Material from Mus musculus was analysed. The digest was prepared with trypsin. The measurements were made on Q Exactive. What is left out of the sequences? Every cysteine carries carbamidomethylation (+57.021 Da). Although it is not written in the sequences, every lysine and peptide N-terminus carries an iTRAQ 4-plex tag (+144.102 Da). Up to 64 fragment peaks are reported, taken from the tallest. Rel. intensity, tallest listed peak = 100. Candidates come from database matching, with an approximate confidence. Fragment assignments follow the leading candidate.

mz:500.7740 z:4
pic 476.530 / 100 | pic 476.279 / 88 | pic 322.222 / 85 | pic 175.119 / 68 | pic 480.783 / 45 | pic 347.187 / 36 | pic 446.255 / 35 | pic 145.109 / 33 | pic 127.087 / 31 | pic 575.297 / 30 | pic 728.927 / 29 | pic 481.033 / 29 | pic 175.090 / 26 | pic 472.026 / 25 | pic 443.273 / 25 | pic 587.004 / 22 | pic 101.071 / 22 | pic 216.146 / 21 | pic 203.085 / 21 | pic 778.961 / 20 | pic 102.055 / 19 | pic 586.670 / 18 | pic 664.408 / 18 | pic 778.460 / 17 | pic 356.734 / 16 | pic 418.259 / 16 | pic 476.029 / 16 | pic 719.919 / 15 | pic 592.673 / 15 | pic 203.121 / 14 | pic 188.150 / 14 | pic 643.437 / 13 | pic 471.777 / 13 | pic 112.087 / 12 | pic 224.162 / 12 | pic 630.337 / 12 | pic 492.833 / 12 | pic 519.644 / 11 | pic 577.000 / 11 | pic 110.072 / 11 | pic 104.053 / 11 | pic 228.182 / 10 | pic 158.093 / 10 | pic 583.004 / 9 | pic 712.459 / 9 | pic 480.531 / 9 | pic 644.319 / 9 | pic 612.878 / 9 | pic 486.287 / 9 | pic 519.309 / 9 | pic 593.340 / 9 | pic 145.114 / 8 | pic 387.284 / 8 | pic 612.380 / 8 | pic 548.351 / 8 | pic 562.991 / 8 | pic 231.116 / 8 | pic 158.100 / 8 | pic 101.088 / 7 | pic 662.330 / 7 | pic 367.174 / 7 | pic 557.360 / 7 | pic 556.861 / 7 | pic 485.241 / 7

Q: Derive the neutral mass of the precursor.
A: A neutral mass of 1999.067 Da follows from (m/z − 1.00728) × 4.

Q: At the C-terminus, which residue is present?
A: Arginine, written R.

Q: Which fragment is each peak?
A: 175.12 (y1 +R), 224.16 (y2²⁺ +K), 643.44 (y4 +PV), 322.22 (y4²⁺), 216.15 (b1 +A), 347.19 (b2 +M), 446.26 (b3 +V), 575.30 (b4 +E), 662.33 (b5 +S), 158.09 (y1-NH3), 712.46 (y5-H3PO4), 356.73 (y5-H3PO4²⁺), 492.83 (y6-H3PO4²⁺), 556.86 (y7-H3PO4²⁺), 664.41 (y9-H3PO4²⁺), 728.93 (y10-H3PO4²⁺), 778.46 (y11-H3PO4²⁺), 644.32 (b5-H2O), 630.34 (b9-H3PO4²⁺), 188.15 (a1), 418.26 (a3), 476.28 (precursor-H3PO4⁴⁺), 203.12 (MV-CO internal), 231.12 (MV internal), 101.07 (imm(Q)), 102.06 (imm(E)), 104.05 (imm(M)), 112.09 (imm(R-NH3)), 145.11 (whole tag), 476.53 (precursor-H3PO4⁴⁺ isotope), 557.36 (y7-H3PO4²⁺ isotope), 778.96 (y11-H3PO4²⁺ isotope)

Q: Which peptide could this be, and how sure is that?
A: {"AMVESQQKS(ph)PVKR": 0.99}

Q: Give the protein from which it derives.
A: Dystonin (Dst, Q91ZU6), residues 1373 to 1385.

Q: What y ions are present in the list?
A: y1, y2 and y4.

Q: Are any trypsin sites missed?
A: 2, located after K8 and K12.